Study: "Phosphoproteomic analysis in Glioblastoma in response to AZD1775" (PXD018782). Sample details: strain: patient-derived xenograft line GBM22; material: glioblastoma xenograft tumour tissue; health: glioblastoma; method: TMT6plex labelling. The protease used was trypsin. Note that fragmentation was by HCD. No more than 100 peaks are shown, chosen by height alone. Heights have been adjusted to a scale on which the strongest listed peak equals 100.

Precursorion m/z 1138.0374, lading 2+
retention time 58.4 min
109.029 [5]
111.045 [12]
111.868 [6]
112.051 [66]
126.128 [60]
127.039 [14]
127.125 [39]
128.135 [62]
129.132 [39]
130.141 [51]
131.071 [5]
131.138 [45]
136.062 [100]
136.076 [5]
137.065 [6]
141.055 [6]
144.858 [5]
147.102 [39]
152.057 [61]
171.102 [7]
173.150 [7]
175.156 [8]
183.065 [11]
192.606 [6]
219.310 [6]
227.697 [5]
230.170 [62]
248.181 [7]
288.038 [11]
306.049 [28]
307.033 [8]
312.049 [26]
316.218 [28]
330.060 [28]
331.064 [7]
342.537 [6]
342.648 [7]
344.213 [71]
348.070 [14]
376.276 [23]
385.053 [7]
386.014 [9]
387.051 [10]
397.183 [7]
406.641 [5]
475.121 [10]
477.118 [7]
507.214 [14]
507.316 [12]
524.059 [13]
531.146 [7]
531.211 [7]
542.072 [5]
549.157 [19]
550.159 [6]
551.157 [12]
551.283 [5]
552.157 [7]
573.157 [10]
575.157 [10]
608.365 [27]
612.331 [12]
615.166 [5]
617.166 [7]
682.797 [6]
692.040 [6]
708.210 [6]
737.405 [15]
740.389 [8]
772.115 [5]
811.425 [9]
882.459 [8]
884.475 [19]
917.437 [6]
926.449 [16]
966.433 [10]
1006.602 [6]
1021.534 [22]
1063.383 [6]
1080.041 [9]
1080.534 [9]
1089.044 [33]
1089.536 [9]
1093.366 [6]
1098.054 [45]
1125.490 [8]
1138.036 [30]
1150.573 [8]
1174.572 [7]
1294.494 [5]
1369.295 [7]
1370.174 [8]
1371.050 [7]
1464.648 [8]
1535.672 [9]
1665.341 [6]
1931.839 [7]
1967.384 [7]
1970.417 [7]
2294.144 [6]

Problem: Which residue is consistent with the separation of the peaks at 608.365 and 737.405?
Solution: For a gap of 129.040, the match is glutamate (E), with residue mass 129.043.

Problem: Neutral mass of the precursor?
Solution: 2274.060 Da, the result of (m/z minus 1.00728) times 2.

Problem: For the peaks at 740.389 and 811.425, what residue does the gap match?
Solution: The difference is 71.036, which corresponds to alanine (A), residue mass 71.037.

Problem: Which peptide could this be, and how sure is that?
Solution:
* (+229.16)-NPGNQAAY(+79.97)EHFETMK(+229.16) (very high)

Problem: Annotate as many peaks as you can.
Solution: 126.128 = reporter ion; 127.125 = reporter ion; 128.135 = reporter ion; 129.132 = reporter ion; 130.141 = reporter ion; 131.138 = reporter ion; 136.076 = imm(Y); 230.170 = whole tag; 316.218 = a(1); 344.213 = b(1); 376.276 = y(1); 397.183 = internal PGNQ; 507.316 = y(2); 608.365 = y(3); 612.331 = b(4); 737.405 = y(4); 740.389 = b(5); 811.425 = b(6); 882.459 = b(7); 884.475 = y(5); 966.433 = y(14)++; 1021.534 = y(6); 1089.044 = parent-H3PO4++; 1125.490 = b(8); 1138.036 = parent++; 1150.573 = y(7); 1464.648 = y(9); 1535.672 = y(10); 1931.839 = y(14)

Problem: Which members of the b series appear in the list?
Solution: b1, b4, b5, b6, b7 and b8.

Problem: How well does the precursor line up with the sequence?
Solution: The expected m/z is 1138.0346, making the error +2.5 ppm.

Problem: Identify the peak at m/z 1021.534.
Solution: m/z 1021.534 is y(6): the last 6 residues (HFETMK), charge 1+.